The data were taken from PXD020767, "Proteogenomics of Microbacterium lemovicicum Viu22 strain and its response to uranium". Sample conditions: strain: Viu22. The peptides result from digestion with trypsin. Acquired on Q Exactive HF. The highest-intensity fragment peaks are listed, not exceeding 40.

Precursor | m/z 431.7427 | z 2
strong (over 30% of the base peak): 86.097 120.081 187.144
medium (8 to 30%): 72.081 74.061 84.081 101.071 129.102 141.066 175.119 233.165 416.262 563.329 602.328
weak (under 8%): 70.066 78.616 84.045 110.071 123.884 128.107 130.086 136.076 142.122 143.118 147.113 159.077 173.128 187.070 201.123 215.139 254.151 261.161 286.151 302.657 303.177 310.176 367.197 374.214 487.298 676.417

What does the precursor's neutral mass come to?
861.471 Da, the result of (m/z minus 1.00728) times 2.

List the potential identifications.
FLDLAQR
Probability correct: 0.90
Also possible: none

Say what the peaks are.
{"imm. Q-17": 84.045, "imm. L/I": 86.097, "imm. Q": 101.071, "imm. F": 120.081, "y1": 175.119, "a2": 233.165, "b2": 261.161, "y2-17": 286.151, "y2": 303.177, "y3": 374.214, "y4": 487.298, "y5": 602.328}

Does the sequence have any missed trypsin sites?
Count: 0.

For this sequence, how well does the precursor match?
The m/z calculates to 431.7427, so the error is 0.0 ppm.

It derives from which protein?
2-methylcitrate dehydratase (NS220_11020, A0A147EW24, Microbacterium testaceum), residues 471 to 477.